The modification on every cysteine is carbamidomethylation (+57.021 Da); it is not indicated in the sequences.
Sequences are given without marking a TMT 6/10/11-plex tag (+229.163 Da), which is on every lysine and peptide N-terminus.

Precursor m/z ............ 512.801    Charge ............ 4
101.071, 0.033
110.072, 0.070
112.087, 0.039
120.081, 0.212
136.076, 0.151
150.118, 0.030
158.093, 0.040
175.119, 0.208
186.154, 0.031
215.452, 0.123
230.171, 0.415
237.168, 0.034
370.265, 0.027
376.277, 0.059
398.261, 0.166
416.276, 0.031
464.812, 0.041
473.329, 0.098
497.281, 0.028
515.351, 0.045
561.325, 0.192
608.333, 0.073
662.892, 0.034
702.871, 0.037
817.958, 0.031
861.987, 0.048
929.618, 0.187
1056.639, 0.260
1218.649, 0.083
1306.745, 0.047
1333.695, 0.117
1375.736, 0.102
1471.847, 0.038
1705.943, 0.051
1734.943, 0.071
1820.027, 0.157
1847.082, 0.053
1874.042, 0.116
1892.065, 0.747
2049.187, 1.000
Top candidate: PAYFQRPENALKR
Confidence: 90%
Mods: only the fixed ones; Monoisotopic mass: 2047.1733 Da; Intensity explained: 35%; From protein: Eukaryotic translation initiation factor 3 subunit A (EIF3A, Q14152); Position in protein: 2-14; Order taken from the database: P1-A2, F4-R6, P7-E8, N9-K12
Ion assignments:
imm Q	101.071
imm R-NH3	112.087
imm F	120.081
imm Y	136.076
y1-NH3	158.093
y1	175.119
intact tag	230.171
a2	370.265
b2	398.261
y2-NH3	515.351
b3	561.325
y7	1056.639
b8	1218.649

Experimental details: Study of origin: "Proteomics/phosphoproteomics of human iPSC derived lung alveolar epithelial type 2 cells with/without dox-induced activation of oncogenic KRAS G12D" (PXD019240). Species sampled: Homo sapiens. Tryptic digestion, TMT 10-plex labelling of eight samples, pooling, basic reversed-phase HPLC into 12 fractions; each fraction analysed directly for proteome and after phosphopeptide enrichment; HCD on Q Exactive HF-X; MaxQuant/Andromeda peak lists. The sample: strain: iPSC line with NKX2-1 GFP and SFTPC tdTomato reporters; material: iPSC-derived alveolar epithelial type 2 cells; genotype: doxycycline-inducible KRAS G12D in AAVS1; extract: whole proteome; tmt mix: doxycycline vs vehicle. The protease used was trypsin. The mass spectrometer used for acquisition was Q Exactive HF-X. Multiply charged fragments may be listed at their singly charged m/z, since the data were charge-deconvoluted.